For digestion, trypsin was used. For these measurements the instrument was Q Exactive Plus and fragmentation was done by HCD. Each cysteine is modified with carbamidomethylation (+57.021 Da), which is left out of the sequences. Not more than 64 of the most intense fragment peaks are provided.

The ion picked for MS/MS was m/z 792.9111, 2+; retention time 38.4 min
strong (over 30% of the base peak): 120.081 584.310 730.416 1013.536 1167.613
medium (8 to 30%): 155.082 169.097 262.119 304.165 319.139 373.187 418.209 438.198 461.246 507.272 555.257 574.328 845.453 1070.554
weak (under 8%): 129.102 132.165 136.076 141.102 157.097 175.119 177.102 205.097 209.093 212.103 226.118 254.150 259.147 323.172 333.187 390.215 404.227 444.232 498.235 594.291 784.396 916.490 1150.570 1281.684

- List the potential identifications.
  VGFNPGPADGVIGAGTR
Confidence in the match: 99%

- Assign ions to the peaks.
  175.12 y1+, 333.19 y3+, 404.23 y4+, 461.25 y5+, 574.33 y6+, 730.42 y8+, 845.45 y9+, 916.49 y10+, 1013.54 y11+, 507.27 y11++, 1070.55 y12+, 1167.61 y13+, 584.31 y13++, 157.10 b2+, 304.17 b3+, 418.21 b4+, 1150.57 y13-NH3+, 498.24 b5-NH3+, 555.26 b6-NH3+, 129.10 a2+, 390.22 a4+, 784.40 prec-NH3++, 141.10 internal PA-CO, 155.08 internal PG, 169.10 internal PA, 177.10 internal GF-CO, 205.10 internal GF, 212.10 internal NP, 226.12 internal GPA, 262.12 internal FN, 319.14 internal GFN, 323.17 internal PGPA, 438.20 internal PGPAD, 120.08 immonium F

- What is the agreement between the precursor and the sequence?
  Calculated m/z: 792.9101; error: +1.3 ppm.